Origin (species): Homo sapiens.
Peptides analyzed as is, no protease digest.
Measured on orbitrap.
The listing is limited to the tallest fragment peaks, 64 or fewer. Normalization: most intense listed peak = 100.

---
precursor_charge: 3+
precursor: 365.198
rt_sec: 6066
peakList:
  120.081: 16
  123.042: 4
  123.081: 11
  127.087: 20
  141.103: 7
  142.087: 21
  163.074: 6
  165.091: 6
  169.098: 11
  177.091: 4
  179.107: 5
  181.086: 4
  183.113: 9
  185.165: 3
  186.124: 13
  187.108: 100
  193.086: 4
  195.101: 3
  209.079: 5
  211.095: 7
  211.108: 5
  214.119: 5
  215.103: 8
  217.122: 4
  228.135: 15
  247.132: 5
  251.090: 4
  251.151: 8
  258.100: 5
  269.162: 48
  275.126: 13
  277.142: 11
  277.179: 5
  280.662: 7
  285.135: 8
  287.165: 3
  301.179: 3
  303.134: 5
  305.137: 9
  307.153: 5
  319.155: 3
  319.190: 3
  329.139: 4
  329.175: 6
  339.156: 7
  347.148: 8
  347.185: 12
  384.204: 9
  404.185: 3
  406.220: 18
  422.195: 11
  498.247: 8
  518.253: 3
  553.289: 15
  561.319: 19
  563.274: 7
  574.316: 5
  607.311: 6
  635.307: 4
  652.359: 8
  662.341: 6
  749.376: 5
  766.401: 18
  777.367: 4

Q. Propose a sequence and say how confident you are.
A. DVINVFHHL
Reliability: 99%

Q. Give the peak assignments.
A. 120.08 [Imm-F] | 187.11 [a2] | 215.10 [b2] | 251.15 [y2-H2O] | 269.16 [y2] | 384.20 [int VFH] | 406.22 [y3] | 422.20 [int FHH] | 498.25 [int NVFH] | 553.29 [y4] | 652.36 [y5] | 749.38 [y6-NH3] | 766.40 [y6]

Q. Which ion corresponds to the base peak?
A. The peak at m/z 187.108 belongs to a2, i.e. the first 2 residues (DV), charge 1+, minus CO.